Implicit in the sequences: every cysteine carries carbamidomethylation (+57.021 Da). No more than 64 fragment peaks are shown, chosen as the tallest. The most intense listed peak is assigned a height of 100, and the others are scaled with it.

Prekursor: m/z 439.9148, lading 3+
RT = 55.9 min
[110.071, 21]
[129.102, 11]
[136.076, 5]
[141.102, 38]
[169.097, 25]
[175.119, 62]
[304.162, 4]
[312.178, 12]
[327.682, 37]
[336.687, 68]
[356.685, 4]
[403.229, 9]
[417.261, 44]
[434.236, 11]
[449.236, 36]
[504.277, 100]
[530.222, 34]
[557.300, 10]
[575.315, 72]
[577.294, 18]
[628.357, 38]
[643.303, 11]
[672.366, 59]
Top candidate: RFLPNLQHHR
Match confidence: 0.99
Modifications: none; Matched intensity: 33%; Bonds covered: 6 of 9; Protein match: Large ribosomal subunit protein bL28 (rpmB, Q88C99); Protein positions: 28-37; Organism: Pseudomonas putida
Ion assignments: y1 (175.12), y2 (312.18), y3 (449.24), y4 (577.29), b3 (417.26), b5 (628.36), prec-NH3 3+ (434.24), imm. H (110.07)
Apparently also in the isolation window: NDKDGIPATVER (3+), giving y2 (304.16), y3 (403.23), y4 (504.28), b5 (530.22), y5 (575.32), b6 (643.30), y6 (672.37)

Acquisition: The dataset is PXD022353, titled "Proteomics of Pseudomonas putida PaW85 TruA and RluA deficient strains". The sample derives from Pseudomonas putida KT2440. The sample: strain: PaW85 (KT2440 isogenic); material: whole cells; genotype: wild type; medium: M9 glucose + casamino acids; time: mid-log phase. The digesting enzyme was trypsin. Instrument = LTQ Orbitrap XL.